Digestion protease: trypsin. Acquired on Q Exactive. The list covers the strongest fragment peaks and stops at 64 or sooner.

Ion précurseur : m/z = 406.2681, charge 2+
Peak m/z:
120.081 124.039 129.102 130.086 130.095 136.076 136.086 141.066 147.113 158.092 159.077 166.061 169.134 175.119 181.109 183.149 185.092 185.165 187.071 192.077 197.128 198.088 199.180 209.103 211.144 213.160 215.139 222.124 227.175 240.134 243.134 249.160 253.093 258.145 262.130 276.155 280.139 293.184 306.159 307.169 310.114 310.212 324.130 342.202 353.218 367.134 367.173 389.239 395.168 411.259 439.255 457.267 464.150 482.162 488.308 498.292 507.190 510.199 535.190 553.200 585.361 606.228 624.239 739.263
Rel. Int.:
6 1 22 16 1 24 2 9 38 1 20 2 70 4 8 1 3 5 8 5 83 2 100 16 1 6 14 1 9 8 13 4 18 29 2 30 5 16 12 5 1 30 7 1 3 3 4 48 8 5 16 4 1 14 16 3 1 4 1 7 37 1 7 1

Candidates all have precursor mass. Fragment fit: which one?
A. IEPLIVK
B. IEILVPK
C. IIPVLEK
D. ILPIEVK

IIPVLEK, candidate C.

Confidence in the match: very likely, 95%
Interpreted peaks: 129.102 -> y1-H2O, 130.086 -> y1-NH3, 147.113 -> y1, 199.180 -> a2, 227.175 -> b2, 258.145 -> y2-H2O, 276.155 -> y2, 293.184 -> y5²⁺, 310.212 -> internal IPV, 342.202 -> internal VLE, 389.239 -> y3, 439.255 -> internal PVLE, 488.308 -> y4, 585.361 -> y5